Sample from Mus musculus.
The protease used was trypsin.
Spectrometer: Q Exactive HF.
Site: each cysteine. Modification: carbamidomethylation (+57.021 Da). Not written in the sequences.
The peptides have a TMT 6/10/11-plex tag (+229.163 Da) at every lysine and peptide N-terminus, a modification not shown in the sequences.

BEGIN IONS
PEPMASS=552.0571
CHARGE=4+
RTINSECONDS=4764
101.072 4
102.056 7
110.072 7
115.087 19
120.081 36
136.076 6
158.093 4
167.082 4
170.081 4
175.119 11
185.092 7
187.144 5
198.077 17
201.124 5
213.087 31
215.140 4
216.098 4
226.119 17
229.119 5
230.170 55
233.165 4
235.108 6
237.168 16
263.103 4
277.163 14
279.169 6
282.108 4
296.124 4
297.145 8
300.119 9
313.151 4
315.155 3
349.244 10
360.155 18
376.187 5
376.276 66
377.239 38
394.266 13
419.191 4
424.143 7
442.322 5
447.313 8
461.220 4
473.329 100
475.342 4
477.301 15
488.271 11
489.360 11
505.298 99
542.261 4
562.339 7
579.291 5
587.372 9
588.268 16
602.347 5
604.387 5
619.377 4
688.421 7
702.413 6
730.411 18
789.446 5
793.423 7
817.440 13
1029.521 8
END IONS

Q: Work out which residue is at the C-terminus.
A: K, lysine.

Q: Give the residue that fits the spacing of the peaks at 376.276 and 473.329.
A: The match is proline (P): gap 97.053, residue mass 97.053.

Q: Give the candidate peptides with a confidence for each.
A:
- FQPQSPDFLDITNPK	0.99

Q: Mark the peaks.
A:
101.07  imm. Q
120.08  imm. F
167.08  internal-SP-H2O
185.09  internal-SP
187.14  internal-IT-CO
201.12  internal-LD-CO
213.09  internal-PD
215.14  internal-IT
216.10  internal-QS
226.12  internal-QP
229.12  internal-LD
230.17  tag ion
235.11  internal-DF-CO
237.17  y2(2+)
263.10  internal-DF
282.11  internal-SPD-H2O
300.12  internal-SPD
313.15  internal-PQS
349.24  a1
360.16  internal-PDF
376.19  internal-DFL
376.28  y1
377.24  b1
473.33  y2
477.30  a2
488.27  b2-NH3
505.30  b2
587.37  y3
588.27  internal-PDFLD
602.35  b3
688.42  y4
702.41  a4
730.41  b4
789.45  a5
793.42  y12-H2O(2+)
817.44  b5
1029.52  b7

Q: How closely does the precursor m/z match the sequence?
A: From the calculated m/z, 552.0544, an error of +5.0 ppm follows.

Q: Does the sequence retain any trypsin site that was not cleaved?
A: No.

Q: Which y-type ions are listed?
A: y1, y2, y3 and y4.

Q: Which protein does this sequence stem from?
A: Ubiquitin recognition factor in ER-associated degradation protein 1 (Ufd1, P70362), residues 125 to 139.